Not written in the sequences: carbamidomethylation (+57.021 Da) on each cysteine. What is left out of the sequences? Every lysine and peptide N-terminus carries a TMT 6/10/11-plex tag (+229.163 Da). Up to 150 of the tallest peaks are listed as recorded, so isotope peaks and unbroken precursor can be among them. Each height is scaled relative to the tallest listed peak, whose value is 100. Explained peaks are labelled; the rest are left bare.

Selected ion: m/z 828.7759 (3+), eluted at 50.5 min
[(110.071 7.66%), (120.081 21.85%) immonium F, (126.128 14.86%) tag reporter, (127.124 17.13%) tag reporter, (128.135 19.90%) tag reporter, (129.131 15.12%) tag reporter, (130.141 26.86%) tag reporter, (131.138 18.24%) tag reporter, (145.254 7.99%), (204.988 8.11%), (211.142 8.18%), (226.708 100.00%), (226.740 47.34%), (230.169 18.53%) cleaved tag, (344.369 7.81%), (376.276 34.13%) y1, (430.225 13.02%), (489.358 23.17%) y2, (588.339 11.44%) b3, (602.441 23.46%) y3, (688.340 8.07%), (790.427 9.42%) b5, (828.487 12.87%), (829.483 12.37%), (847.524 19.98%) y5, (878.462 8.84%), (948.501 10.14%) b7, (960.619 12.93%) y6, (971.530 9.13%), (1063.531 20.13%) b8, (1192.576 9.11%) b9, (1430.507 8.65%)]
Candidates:
* NIMTTSADEGQFLNMLIK	0.99
Molecular formula: C103[13C]8H184N24[15N]2O33S2 | Calculated monoisotopic mass: 2483.3170 Da | Mass error: -4.5 ppm | Bonds covered: 10 of 17 | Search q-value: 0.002 | Observed mass: 2483.306 Da | Peptide ends: one end was not made by the enzyme | Residues whose order the peaks leave open: N1-M3, S6-A7, G10-F12, N14-M15

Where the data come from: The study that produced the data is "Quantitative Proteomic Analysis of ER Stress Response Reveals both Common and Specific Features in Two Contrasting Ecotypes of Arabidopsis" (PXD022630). Material from Arabidopsis thaliana was analysed. Sample details: material: whole seedlings. Enzyme used for proteolysis: trypsin. Spectra were recorded on Q Exactive using HCD fragmentation.